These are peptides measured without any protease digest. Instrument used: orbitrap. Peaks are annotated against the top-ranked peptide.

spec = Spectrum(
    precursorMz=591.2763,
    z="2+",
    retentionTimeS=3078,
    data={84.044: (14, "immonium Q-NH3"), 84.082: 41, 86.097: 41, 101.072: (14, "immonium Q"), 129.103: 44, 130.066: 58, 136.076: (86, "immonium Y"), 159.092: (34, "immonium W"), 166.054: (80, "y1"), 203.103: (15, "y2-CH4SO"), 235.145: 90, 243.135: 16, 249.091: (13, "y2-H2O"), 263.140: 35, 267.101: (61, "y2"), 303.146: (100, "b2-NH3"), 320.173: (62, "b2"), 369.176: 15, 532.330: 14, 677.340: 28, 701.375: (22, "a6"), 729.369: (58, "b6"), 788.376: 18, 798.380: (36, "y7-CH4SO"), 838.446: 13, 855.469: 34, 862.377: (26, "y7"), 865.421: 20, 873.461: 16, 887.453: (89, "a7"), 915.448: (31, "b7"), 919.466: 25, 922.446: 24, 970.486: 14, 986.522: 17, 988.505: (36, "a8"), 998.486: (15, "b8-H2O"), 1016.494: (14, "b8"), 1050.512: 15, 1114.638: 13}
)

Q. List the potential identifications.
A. YRPPSQWTM[Oxidation] 99%

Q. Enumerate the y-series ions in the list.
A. y1, y2 and y7.

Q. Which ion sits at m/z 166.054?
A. That's y1 at m/z 166.054, in other words the last residue (M), charge 1+.

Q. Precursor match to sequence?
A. Calculation gives m/z 591.2740, hence an error of +3.8 ppm.